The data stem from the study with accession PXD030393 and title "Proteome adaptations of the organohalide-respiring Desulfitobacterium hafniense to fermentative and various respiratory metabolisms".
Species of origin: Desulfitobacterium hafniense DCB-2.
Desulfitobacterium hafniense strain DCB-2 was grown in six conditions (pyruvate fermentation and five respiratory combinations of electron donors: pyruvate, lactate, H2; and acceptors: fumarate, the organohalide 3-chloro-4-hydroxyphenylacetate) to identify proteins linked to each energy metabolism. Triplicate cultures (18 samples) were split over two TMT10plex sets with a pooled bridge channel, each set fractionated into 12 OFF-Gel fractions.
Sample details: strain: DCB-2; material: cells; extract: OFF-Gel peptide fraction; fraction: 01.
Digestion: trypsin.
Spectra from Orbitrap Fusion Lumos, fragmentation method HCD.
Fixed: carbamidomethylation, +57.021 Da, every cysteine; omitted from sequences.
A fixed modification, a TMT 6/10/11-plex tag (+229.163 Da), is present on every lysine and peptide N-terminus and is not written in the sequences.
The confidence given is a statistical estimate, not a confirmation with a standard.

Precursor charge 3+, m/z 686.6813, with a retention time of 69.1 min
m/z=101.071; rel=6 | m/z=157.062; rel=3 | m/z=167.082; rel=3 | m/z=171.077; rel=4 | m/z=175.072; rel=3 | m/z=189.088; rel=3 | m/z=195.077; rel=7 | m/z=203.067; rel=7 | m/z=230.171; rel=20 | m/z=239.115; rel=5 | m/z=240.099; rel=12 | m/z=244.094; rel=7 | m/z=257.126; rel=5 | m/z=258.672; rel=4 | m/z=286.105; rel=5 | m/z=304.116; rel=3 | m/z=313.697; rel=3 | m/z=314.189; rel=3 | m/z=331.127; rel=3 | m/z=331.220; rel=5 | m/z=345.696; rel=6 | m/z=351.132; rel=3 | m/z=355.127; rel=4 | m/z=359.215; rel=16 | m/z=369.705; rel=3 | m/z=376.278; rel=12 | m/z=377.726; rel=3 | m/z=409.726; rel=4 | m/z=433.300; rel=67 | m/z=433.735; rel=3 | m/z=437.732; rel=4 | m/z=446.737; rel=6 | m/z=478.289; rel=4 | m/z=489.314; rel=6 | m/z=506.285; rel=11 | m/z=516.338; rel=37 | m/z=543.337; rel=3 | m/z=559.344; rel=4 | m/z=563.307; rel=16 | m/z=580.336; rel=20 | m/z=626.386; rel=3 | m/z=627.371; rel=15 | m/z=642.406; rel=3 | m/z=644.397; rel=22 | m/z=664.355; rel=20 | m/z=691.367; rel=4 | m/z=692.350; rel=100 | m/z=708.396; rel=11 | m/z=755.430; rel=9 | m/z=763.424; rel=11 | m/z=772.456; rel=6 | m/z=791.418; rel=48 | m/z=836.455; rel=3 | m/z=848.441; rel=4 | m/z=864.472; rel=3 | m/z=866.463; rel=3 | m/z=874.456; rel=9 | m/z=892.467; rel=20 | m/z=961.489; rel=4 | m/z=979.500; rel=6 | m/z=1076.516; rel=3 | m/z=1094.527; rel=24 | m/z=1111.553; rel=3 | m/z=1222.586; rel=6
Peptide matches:
1. EFGEVTSDQQQM[Oxidation]GK - firm, 99%
Calculated monoisotopic mass: 2057.0141 Da
Mass error: +3.9 ppm
Intensity explained: 81%
Protein: Chaperone protein DnaJ (dnaJ, B8FUN3)
Location: 347-360
Protein's organism: Desulfitobacterium hafniense
Measured neutral mass: 2057.022 Da
Interpreted peaks: Q immonium at 101.071, internal TS-18 at 171.077, internal SD-28 at 175.072, internal TS at 189.088, internal SD at 203.067, cleaved tag at 230.171, internal DQ at 244.094, internal QQ at 257.126, internal TSD-18 at 286.105, internal TSD at 304.116, internal SDQ at 331.127, a1 at 331.220, b1 at 359.215, y1 at 376.278, y2 at 433.300, a2 at 478.289, b2 at 506.285, y3-64 at 516.338, b3 at 563.307, y3 at 580.336, y4-64 at 644.397, a4 at 664.355, y4-17 at 691.367, b4 at 692.350, y4 at 708.396, a5 at 763.424, y5-64 at 772.456, b5 at 791.418, y5 at 836.455, a6 at 864.472, b6-18 at 874.456, b6 at 892.467, b7-18 at 961.489, b7 at 979.500, b8-18 at 1076.516, b8 at 1094.527, b9 at 1222.586